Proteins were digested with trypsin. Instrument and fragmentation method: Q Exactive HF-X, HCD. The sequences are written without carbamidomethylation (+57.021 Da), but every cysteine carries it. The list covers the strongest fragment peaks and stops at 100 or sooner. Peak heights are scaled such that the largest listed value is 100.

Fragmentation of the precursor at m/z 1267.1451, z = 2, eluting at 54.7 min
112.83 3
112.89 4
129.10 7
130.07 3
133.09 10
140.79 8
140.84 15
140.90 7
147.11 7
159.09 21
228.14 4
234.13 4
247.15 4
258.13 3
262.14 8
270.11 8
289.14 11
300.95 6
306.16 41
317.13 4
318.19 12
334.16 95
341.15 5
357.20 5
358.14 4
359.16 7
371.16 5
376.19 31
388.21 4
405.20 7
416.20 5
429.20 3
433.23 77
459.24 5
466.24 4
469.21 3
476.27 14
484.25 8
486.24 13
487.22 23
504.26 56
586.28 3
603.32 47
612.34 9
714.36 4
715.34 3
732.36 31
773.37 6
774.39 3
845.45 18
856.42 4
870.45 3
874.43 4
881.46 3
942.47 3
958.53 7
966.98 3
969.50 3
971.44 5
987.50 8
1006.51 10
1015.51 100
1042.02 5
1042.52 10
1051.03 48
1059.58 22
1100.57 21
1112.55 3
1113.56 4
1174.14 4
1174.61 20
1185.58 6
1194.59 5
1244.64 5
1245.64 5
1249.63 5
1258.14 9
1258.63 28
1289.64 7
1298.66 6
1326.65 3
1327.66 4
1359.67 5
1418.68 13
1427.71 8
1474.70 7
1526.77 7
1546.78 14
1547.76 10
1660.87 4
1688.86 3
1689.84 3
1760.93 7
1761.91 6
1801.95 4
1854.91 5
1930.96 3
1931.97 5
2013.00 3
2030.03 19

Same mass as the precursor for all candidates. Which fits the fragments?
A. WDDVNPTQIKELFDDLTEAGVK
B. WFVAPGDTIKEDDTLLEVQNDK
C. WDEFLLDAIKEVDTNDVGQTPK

WFVAPGDTIKEDDTLLEVQNDK, listed as B.

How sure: 99%
Peak assignments: {"129.10": "y1-H2O", "147.11": "y1", "159.09": "imm. W", "228.14": "int. VQ", "247.15": "int. FV", "262.14": "y2", "270.11": "int. PGD", "306.16": "a2", "318.19": "int. FVA", "334.16": "b2", "341.15": "int. APGD", "359.16": "y3-NH3", "371.16": "int. PGDT", "376.19": "y3", "433.23": "b3", "484.25": "int. PGDTI", "486.24": "y4-H2O", "487.22": "y4-NH3", "586.28": "y5-NH3", "603.32": "y5", "612.34": "int. PGDTIK", "714.36": "y6-H2O", "732.36": "y6", "773.37": "b7", "845.45": "y7", "856.42": "b8-H2O", "874.43": "b8", "958.53": "y8", "966.98": "y17^2", "969.50": "b9-H2O", "987.50": "b9", "1006.51": "b18-H2O^2", "1015.51": "b18^2", "1042.02": "y19-H2O^2", "1042.52": "y19-NH3^2", "1051.03": "y19^2", "1059.58": "y9", "1100.57": "y20^2", "1174.61": "y10", "1185.58": "b21-NH3^2", "1244.64": "b11", "1245.64": "b11 isotope", "1258.14": "precursor-H2O^2", "1258.63": "precursor-NH3^2", "1289.64": "y11", "1359.67": "b12", "1418.68": "y12", "1474.70": "b13", "1546.78": "y13", "1760.93": "y15", "1930.96": "b17", "1931.97": "b17 isotope", "2013.00": "b18-NH3", "2030.03": "b18"}